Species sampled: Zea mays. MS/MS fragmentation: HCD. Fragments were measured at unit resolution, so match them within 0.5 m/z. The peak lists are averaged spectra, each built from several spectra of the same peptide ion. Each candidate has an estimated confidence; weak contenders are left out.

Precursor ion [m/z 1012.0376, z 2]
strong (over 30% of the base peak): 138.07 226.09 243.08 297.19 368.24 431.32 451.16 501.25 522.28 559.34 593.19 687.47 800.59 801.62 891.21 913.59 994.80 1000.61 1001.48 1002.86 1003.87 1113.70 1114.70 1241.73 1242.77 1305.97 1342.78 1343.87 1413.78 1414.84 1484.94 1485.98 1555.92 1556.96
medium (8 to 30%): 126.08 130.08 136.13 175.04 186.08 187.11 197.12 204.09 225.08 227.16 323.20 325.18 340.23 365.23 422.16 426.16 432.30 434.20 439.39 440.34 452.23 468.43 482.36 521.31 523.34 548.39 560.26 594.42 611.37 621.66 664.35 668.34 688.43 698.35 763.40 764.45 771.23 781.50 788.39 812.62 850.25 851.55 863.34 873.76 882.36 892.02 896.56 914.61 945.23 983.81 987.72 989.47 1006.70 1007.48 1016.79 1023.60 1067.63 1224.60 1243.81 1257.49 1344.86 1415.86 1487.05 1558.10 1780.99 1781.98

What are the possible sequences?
{"QNPQAAATQLSLLQQQQR": "high, 99%"}

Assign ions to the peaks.
175.04 [y1] | 225.08 [b2-H2O] | 226.09 [b2-NH3] | 243.08 [b2] | 323.20 [b3-NH3] | 340.23 [b3] | 431.32 [y3] | 432.30 [y3 iso1] | 451.16 [b4-NH3] | 452.23 [b4-NH3 iso1] | 468.43 [b4] | 521.31 [b5-H2O] | 522.28 [b5-NH3] | 523.34 [b5-NH3 iso1] | 559.34 [y4] | 560.26 [y4 iso1] | 621.66 [y10 2+] | 664.35 [b7-NH3] | 687.47 [y5] | 688.43 [y5 iso1] | 764.45 [b8-H2O] | 800.59 [y6] | 801.62 [y6 iso1] | 891.21 [y16 2+] | 896.56 [y7-NH3] | 913.59 [y7] | 914.61 [y7 iso1] | 1000.61 [y8] | 1001.48 [y8 iso1] | 1002.86 [prec-H2O 2+] | 1023.60 [b10] | 1113.70 [y9] | 1114.70 [y9 iso1] | 1241.73 [y10] | 1242.77 [y10 iso1] | 1342.78 [y11] | 1343.87 [y11 iso1] | 1413.78 [y12] | 1414.84 [y12 iso1] | 1484.94 [y13] | 1485.98 [y13 iso1] | 1555.92 [y14] | 1556.96 [y14 iso1] | 1780.99 [y16]

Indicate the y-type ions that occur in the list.
y1, y3, y4, y5, y6, y7, y8, y9, y10, y11, y12, y13, y14 and y16.

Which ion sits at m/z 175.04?
The m/z 175.04 peak is y1, meaning the last residue (R), charge 1+.